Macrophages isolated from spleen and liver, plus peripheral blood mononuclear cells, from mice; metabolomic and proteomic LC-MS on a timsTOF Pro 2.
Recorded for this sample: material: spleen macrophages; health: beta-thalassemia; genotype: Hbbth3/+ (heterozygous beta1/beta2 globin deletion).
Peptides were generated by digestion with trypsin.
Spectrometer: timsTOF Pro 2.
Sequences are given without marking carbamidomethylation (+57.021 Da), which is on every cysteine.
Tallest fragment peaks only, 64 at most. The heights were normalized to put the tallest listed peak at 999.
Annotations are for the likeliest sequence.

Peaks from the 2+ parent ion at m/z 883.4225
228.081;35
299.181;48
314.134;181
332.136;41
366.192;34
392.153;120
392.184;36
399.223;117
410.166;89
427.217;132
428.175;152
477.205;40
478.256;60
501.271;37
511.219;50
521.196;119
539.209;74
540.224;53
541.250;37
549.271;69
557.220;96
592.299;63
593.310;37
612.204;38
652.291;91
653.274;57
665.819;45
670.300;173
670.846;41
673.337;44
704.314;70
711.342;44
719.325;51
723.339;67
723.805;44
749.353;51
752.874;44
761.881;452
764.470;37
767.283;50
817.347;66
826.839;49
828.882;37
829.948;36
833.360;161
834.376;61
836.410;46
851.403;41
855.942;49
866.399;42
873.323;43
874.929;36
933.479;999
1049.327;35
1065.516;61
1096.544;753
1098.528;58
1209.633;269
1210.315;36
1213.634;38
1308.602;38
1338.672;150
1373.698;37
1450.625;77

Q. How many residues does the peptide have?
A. Length: 15 residues.

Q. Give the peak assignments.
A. 478.256 [y4]; 592.299 [y5 +N]; 723.339 [y6 +M]; 933.479 [y8 +PI]; 1096.544 [y9 +Y]; 1209.633 [y10 +I]; 1338.672 [y11 +E]; 761.881 [y13++ +PS]; 428.175 [b4]; 557.220 [b5 +E]; 670.300 [b6 +I]; 833.360 [b7 +Y]; 752.874 [y13-H2O++]; 410.166 [b4-H2O]; 539.209 [b5-H2O]; 652.291 [b6-H2O]; 653.274 [b6-NH3]; 874.929 [precursor-NH3++]; 314.134 [PSE internal]; 427.217 [PSEI internal]

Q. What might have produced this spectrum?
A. ENPSEIYPIMNTTTR
Estimated probability: 0.99